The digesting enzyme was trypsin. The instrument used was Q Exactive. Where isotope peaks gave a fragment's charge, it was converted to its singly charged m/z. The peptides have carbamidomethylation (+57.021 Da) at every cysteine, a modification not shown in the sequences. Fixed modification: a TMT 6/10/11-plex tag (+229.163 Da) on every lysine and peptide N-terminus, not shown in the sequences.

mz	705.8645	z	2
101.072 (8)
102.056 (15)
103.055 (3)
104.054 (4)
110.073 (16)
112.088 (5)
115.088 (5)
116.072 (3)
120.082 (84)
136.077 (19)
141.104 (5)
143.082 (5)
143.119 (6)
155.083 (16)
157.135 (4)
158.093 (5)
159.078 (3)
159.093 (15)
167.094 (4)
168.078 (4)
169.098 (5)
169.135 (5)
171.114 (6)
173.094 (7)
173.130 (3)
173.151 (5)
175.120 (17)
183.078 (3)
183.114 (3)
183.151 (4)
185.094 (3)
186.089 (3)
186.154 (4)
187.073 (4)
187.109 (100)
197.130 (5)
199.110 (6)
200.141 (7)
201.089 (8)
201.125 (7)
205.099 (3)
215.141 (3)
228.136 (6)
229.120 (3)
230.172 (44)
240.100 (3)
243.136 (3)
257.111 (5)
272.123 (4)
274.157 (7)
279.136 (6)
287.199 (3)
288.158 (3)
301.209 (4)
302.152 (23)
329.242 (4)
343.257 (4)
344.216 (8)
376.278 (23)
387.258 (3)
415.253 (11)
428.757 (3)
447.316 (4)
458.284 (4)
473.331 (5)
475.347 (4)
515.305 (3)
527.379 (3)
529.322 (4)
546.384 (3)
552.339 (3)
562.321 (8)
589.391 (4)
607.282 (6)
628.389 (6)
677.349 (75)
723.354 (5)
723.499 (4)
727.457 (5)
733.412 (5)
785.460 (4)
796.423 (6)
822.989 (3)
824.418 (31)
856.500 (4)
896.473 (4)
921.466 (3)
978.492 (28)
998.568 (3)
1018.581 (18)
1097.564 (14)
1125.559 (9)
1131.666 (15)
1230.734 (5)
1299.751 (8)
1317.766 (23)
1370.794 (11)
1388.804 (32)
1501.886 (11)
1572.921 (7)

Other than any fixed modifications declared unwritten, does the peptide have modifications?
Nope.

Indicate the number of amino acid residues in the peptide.
Peptide length = 11 residues.

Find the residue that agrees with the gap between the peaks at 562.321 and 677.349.
The spacing of 115.028 matches aspartate (D), whose residue mass is 115.027.

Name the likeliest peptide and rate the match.
* NAFDFPGFVPA [99%]

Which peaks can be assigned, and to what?
120.082 imm(F), 169.098 y2-H2O, 187.109 y2, 230.172 intact tag, 302.152 internal FPG, 344.216 b1, 387.258 a2, 415.253 b2, 562.321 b3, 677.349 b4, 796.423 a5, 824.418 b5, 921.466 b6, 978.492 b7, 1097.564 a8, 1125.559 b8

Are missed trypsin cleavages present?
Zero.

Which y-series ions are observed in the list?
y2.